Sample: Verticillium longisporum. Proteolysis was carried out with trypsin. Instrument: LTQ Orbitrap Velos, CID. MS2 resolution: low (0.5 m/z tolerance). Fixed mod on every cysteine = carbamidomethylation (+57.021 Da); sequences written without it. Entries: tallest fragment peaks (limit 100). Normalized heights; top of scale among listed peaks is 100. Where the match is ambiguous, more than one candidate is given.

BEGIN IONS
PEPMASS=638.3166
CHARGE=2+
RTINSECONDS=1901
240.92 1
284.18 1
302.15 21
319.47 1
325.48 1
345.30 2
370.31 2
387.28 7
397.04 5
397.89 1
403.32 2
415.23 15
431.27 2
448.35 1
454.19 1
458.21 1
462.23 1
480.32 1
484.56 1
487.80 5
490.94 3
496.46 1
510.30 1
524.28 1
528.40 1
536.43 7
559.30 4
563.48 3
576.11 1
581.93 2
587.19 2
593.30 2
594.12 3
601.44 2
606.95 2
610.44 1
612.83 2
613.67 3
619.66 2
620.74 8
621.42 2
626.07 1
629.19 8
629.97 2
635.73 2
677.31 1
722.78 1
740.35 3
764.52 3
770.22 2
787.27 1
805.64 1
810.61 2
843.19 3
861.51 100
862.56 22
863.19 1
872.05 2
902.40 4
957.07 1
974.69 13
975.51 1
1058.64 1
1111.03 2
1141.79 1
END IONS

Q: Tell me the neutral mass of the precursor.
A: 1274.619 Da, from (m/z − 1.00728) × 2.

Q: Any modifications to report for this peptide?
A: Yes. To report: methylation on E3.

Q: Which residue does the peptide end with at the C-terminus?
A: Lysine (K)

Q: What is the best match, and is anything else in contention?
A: TGE(me)LPLDCGTAK, probability 90%

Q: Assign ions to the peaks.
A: 861.51 -> y8 | 862.56 -> y8 13C | 302.15 -> b3 | 415.23 -> b4 | 974.69 -> y9 | 629.19 -> parent-H2O++ | 536.43 -> y5 | 387.28 -> a4 | 487.80 -> y9++ | 559.30 -> y10++ | 764.52 -> y7 | 740.35 -> b7 | 431.27 -> y8++ | 975.51 -> y9 13C